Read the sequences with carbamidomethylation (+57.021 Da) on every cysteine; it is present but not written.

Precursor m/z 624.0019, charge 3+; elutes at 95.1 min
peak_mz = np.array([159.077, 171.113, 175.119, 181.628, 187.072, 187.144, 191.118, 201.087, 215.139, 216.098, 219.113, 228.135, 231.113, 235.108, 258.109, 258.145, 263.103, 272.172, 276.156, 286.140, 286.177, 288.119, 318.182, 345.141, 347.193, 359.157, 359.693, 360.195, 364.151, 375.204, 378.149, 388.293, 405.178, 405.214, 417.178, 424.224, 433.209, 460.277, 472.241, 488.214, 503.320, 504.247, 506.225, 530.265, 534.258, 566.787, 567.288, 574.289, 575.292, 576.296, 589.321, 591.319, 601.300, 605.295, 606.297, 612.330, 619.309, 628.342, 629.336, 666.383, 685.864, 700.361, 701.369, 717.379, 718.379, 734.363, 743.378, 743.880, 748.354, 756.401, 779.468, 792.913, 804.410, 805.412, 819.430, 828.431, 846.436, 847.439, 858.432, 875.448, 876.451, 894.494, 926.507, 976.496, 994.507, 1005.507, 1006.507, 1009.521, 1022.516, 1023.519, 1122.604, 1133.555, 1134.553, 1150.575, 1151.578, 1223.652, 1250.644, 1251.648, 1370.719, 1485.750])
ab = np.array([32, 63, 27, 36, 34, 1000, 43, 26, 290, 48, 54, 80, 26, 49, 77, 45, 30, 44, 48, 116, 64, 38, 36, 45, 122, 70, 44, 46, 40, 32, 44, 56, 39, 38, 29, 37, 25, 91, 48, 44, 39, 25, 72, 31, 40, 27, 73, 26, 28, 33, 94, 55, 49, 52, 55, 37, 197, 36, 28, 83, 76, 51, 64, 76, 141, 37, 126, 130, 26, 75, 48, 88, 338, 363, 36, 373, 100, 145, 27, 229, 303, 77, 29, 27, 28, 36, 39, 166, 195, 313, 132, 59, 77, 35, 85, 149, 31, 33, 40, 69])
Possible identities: {"TIAVDFTLDDIYDKIK": 0.99}
Mods: none; Theoretical neutral mass: 1868.9771 Da; Explained intensity: 38%; Bond coverage: 12 of 15; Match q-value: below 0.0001; Source protein: Very-long-chain 3-oxoacyl-CoA reductase (Hsd17b12, G3HWX8); Protein positions: 104-119; Taxon: Cricetulus griseus; Neutral mass: 1868.984 Da; Stretches of unproven order: T1-I2, K14-K16
Assignments: 187.144 -> a2; 215.139 -> b2; 286.140 -> int. AVD; 286.177 -> b3; 364.151 -> int. DFT; 388.293 -> y3; 433.209 -> int. AVDF; 503.320 -> y4; 612.330 -> y10^2; 629.336 -> b6-H2O; 666.383 -> y5; 685.864 -> y11^2; 743.378 -> y12^2; 743.880 -> y12^2 isotope; 779.468 -> y6; 792.913 -> y13^2; 819.430 -> y14-H2O^2; 828.431 -> y14^2; 894.494 -> y7; 976.496 -> b9; 1009.521 -> y8; 1122.604 -> y9; 1223.652 -> y10; 1370.719 -> y11; 1485.750 -> y12
Looks chimeric with: ITGEAFVQFASQELAEK (3+), giving 276.156 -> y2; 347.193 -> y3; 460.277 -> y4; 472.241 -> b5; 589.321 -> y5; 619.309 -> b6; 717.379 -> y6; 718.379 -> b7; 804.410 -> y7; 846.436 -> b8; 875.448 -> y8; 1022.516 -> y9; 1150.575 -> y10; 1151.578 -> b11

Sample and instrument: Taxonomy: Cricetulus griseus. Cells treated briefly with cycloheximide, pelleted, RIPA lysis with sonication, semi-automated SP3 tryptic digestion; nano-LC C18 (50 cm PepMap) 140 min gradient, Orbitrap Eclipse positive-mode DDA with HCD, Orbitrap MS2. Recorded for this sample: strain: CHO-K1GS (non-antibody producing); material: cell pellet; medium: CD FortiCHO with 4 mM L-glutamine; treatment: cycloheximide before harvest; dose: 100 µg/ml for 5 min; time: 96 h (exponential phase). Proteolysis: trypsin. Tandem mass spectra were obtained on Orbitrap Eclipse by means of HCD fragmentation.